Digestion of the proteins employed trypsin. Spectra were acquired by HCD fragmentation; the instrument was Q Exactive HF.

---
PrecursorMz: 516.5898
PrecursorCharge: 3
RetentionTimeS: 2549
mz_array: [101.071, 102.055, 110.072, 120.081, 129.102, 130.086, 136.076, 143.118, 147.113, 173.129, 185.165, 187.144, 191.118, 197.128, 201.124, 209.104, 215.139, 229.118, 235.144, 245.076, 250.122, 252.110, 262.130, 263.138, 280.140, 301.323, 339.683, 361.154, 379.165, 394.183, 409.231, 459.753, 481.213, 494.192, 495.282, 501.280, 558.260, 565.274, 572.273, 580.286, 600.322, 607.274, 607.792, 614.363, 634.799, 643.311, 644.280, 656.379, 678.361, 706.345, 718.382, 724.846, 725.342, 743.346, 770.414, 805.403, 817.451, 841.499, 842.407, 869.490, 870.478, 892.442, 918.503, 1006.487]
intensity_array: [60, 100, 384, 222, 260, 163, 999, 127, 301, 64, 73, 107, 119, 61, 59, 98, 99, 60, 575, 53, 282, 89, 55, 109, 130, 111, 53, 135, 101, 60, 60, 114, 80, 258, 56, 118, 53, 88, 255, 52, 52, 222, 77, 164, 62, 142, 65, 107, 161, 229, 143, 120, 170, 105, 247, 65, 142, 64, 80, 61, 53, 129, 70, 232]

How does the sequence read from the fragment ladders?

The precursor sits at m/z 516.5898 with charge 3+, so the neutral mass is 1546.748 Da.

Beginning at water plus a proton (19.018), read the y ions from the C-terminus:
y1 147.113: +128.095 = K
y2 250.122: +103.009 = C
y3 379.165: +129.043 = E
y4 494.192: +115.027 = D
y5 607.274: +113.082 = L/I
y6 706.345: +99.071 = V
y7 805.403: +99.058 = V
y8 892.442: +87.039 = S
y9 1006.487: +114.045 = N
Difference between MH+ and the last y ion: 541.27 = residues left unassigned

The b series is read from the N-terminus and starts from a proton (1.007):
b2 263.138: +262.131 = tentatively V + Y, order unknown
b? 743.346: +480.208 = residues left unassigned
b? 842.407: +99.061 = V

b 263.138 plus y 1006.487 differs from the neutral mass plus two protons by 279.14 = residues left unassigned

Combined: (262.131 Da)(279.14 Da)NSVVLDECK. These steps give only the mass of each gap. L stands for leucine or isoleucine, which have the same mass.

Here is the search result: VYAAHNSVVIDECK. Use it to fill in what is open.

Gap 262.131 -> VY (262.132)
Gap 279.14 -> AAH (279.133)
Peptide mass: 1546.745 Da (calculated).

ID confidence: high, 99%
Fragment annotation: 147.113 y1 +K | 250.122 y2 +C | 379.165 y3 +E | 494.192 y4 +D | 607.274 y5 +I | 706.345 y6 +V | 805.403 y7 +V | 892.442 y8 +S | 1006.487 y9 +N | 572.273 y10(2+) +H | 607.792 y11(2+) +A | 643.311 y12(2+) +A | 724.846 y13(2+) +Y | 263.138 b2 +VY | 743.346 b7 | 842.407 b8 +V | 129.102 y1-H2O | 130.086 y1-NH3 | 361.154 y3-H2O | 634.799 y12-NH3(2+) | 725.342 b7-H2O | 235.144 a2 | 201.124 internal ID-CO | 209.104 internal AH | 229.118 internal ID | 245.076 internal DE | 252.110 internal HN | 280.140 internal AAH | 394.183 internal AAHN | 102.055 imm E | 110.072 imm H | 136.076 imm Y